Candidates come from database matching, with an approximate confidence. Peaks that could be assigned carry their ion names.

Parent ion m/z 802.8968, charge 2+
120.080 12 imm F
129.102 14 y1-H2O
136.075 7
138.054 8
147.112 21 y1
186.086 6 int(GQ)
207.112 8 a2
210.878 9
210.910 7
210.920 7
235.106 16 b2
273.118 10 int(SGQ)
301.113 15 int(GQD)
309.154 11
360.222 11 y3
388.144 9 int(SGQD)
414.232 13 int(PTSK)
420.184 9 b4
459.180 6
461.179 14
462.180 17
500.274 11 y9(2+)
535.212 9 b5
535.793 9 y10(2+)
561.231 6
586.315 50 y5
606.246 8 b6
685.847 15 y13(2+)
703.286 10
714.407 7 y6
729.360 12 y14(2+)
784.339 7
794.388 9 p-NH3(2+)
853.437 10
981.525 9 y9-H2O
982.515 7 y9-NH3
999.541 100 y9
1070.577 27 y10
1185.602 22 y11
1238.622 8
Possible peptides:
1. FSGQDAPTSKPENVK | 0.99
PTMs: none | Theoretical neutral mass: 1603.7842 Da | Precursor error: -3.2 ppm | Bond coverage: 9 of 14 | Precursor neutral mass: 1603.779 Da

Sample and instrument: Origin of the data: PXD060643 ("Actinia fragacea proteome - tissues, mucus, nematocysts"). The sample material stems from Actinia fragacea. Recorded for this sample: extract: SDT buffer protein extract, trypsin digest. Cleaved with trypsin. Mass spectrometer: Q Exactive HF.